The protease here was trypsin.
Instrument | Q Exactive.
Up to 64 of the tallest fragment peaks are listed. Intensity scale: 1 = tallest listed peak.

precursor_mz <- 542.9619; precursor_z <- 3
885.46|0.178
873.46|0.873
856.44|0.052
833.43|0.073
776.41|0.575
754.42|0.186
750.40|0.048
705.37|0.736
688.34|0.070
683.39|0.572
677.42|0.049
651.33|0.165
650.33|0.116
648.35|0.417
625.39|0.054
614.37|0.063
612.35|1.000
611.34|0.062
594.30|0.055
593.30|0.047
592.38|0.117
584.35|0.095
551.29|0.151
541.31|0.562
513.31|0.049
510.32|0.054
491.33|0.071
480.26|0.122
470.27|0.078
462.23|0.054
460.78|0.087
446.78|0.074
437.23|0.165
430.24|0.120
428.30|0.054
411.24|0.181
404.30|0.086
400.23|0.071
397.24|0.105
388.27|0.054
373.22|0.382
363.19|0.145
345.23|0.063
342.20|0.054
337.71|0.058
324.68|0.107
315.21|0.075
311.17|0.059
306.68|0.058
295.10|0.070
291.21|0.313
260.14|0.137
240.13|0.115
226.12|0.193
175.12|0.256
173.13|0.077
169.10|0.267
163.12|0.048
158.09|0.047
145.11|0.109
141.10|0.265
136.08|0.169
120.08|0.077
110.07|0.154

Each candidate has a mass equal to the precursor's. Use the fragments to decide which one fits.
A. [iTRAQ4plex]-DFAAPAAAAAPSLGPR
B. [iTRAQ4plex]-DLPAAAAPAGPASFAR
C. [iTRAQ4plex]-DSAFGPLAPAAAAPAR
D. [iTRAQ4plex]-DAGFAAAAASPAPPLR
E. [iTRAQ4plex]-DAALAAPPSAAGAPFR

B

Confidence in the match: 99%
Fragment matches:
imm. F: 120.08
int. PA-CO: 141.10
tag ion: 145.11
y_1-NH3: 158.09
int. PA: 169.10
y_1: 175.12
int. PAG: 226.12
int. PAA: 240.13
b_1: 260.14
int. PAAA: 311.17
y_6^2: 324.68
a_2: 345.23
b_2: 373.22
y_9^2: 437.23
b_3: 470.27
y_4: 480.26
a_4: 513.31
b_4: 541.31
y_5: 551.29
a_5: 584.35
b_5: 612.35
y_6: 648.35
b_6: 683.39
y_7-NH3: 688.34
y_7: 705.37
b_7: 754.42
y_8: 776.41
y_9-NH3: 856.44
y_9: 873.46